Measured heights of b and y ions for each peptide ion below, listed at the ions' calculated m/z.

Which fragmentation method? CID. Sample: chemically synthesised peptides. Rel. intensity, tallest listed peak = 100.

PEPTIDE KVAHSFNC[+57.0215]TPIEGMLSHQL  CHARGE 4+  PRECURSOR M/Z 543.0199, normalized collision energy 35
productMz:299.208, rel:1, id:b3
productMz:393.202, rel:3, id:y7 2+
productMz:397.219, rel:2, id:y3
productMz:419.213, rel:2, id:b11 3+
productMz:457.724, rel:2, id:y8 2+
productMz:462.227, rel:3, id:b12 3+
productMz:481.235, rel:4, id:b13 3+
productMz:484.251, rel:9, id:y4
productMz:514.266, rel:1, id:y9 2+
productMz:523.299, rel:3, id:b5
productMz:524.915, rel:6, id:b14 3+
productMz:562.792, rel:8, id:y10 2+
productMz:571.774, rel:1, id:b10 2+
productMz:591.620, rel:5, id:b16 3+
productMz:597.336, rel:5, id:y5
productMz:628.316, rel:6, id:b11 2+
productMz:637.306, rel:2, id:b17 3+
productMz:647.970, rel:2, id:y17 3+
productMz:679.993, rel:100, id:b18 3+
productMz:692.838, rel:4, id:b12 2+
productMz:693.331, rel:3, id:y12 2+
productMz:721.348, rel:13, id:b13 2+
productMz:728.376, rel:1, id:y6
productMz:785.397, rel:2, id:y7
productMz:786.869, rel:16, id:b14 2+

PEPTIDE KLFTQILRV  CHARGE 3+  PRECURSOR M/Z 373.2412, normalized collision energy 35
productMz:194.139, rel:5, id:y3 2+
productMz:242.186, rel:4, id:b2
productMz:245.655, rel:2, id:b4 2+
productMz:250.681, rel:14, id:y4 2+
productMz:274.187, rel:11, id:y2
productMz:309.684, rel:37, id:b5 2+
productMz:314.711, rel:6, id:y5 2+
productMz:365.235, rel:4, id:y6 2+
productMz:366.226, rel:11, id:b6 2+
productMz:387.271, rel:100, id:y3
productMz:389.255, rel:8, id:b3
productMz:422.768, rel:4, id:b7 2+
productMz:438.769, rel:3, id:y7 2+
productMz:490.302, rel:11, id:b4
productMz:495.311, rel:2, id:y8 2+
productMz:500.355, rel:77, id:y4
productMz:618.361, rel:47, id:b5
productMz:628.414, rel:1, id:y5
productMz:731.445, rel:3, id:b6

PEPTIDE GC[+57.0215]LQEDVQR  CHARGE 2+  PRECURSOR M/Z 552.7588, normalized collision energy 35
productMz:175.119, rel:12, id:y1
productMz:218.059, rel:38, id:b2
productMz:303.178, rel:30, id:y2
productMz:323.661, rel:2, id:y5 2+
productMz:331.143, rel:31, id:b3
productMz:387.691, rel:3, id:y6 2+
productMz:402.246, rel:18, id:y3
productMz:444.233, rel:31, id:y7 2+
productMz:459.202, rel:23, id:b4
productMz:517.273, rel:55, id:y4
productMz:524.248, rel:20, id:y8 2+
productMz:588.245, rel:16, id:b5
productMz:646.315, rel:89, id:y5
productMz:703.272, rel:11, id:b6
productMz:774.374, rel:100, id:y6
productMz:802.340, rel:21, id:b7
productMz:887.458, rel:64, id:y7
productMz:930.399, rel:21, id:b8

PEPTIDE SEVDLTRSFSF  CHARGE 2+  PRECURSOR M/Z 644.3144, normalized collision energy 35
productMz:217.082, rel:18, id:b2
productMz:253.118, rel:54, id:y2
productMz:316.150, rel:11, id:b3
productMz:322.164, rel:4, id:y5 2+
productMz:400.187, rel:7, id:y3
productMz:401.209, rel:1, id:b7 2+
productMz:429.229, rel:2, id:y7 2+
productMz:431.177, rel:10, id:b4
productMz:444.725, rel:6, id:b8 2+
productMz:487.219, rel:12, id:y4
productMz:518.259, rel:8, id:b9 2+
productMz:536.277, rel:37, id:y9 2+
productMz:544.261, rel:38, id:b5
productMz:561.775, rel:84, id:b10 2+
productMz:600.798, rel:7, id:y10 2+
productMz:744.367, rel:56, id:y6
productMz:801.410, rel:35, id:b7
productMz:857.452, rel:18, id:y7
productMz:888.442, rel:20, id:b8
productMz:972.479, rel:44, id:y8
productMz:1035.510, rel:100, id:b9
productMz:1071.547, rel:25, id:y9
productMz:1122.543, rel:24, id:b10

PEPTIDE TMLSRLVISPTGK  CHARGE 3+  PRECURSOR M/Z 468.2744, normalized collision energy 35
productMz:233.095, rel:9, id:b2
productMz:301.679, rel:1, id:y6 2+
productMz:351.702, rel:2, id:b6 2+
productMz:401.236, rel:7, id:b7 2+
productMz:402.235, rel:2, id:y4
productMz:457.778, rel:2, id:b8 2+
productMz:489.267, rel:4, id:y5
productMz:529.322, rel:7, id:y10 2+
productMz:585.864, rel:100, id:y11 2+
productMz:600.344, rel:1, id:b11 2+
productMz:602.351, rel:10, id:y6
productMz:651.384, rel:4, id:y12 2+
productMz:701.419, rel:1, id:y7
productMz:702.397, rel:2, id:b6
productMz:801.465, rel:2, id:b7

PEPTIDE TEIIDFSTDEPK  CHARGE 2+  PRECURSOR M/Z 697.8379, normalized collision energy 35
productMz:231.098, rel:36, id:b2
productMz:244.166, rel:11, id:y2
productMz:344.182, rel:40, id:b3
productMz:373.208, rel:6, id:y3
productMz:457.266, rel:21, id:b4
productMz:488.235, rel:7, id:y4
productMz:572.293, rel:19, id:b5
productMz:582.793, rel:21, id:y10 2+
productMz:589.283, rel:15, id:y5
productMz:647.314, rel:1, id:y11 2+
productMz:676.315, rel:38, id:y6
productMz:719.361, rel:10, id:b6
productMz:806.393, rel:7, id:b7
productMz:823.383, rel:36, id:y7
productMz:907.441, rel:4, id:b8
productMz:938.410, rel:100, id:y8
productMz:1022.468, rel:12, id:b9
productMz:1051.494, rel:87, id:y9
productMz:1151.510, rel:23, id:b10
productMz:1164.578, rel:65, id:y10
productMz:1248.563, rel:1, id:b11

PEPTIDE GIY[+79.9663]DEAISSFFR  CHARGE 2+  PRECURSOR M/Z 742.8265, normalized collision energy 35
productMz:322.187, rel:6, id:y2
productMz:414.142, rel:8, id:b3
productMz:469.256, rel:11, id:y3
productMz:529.169, rel:7, id:b4
productMz:556.288, rel:24, id:y4
productMz:643.320, rel:100, id:y5
productMz:657.774, rel:3, id:y10 2+
productMz:658.212, rel:11, id:b5
productMz:714.316, rel:11, id:y11 2+
productMz:729.249, rel:21, id:b6
productMz:756.404, rel:31, id:y6
productMz:827.441, rel:22, id:y7
productMz:842.333, rel:48, id:b7
productMz:929.365, rel:10, id:b8
productMz:956.484, rel:6, id:y8
productMz:1016.397, rel:3, id:b9
productMz:1071.510, rel:9, id:y9
productMz:1163.466, rel:3, id:b10
productMz:1310.534, rel:4, id:b11
productMz:1314.540, rel:7, id:y10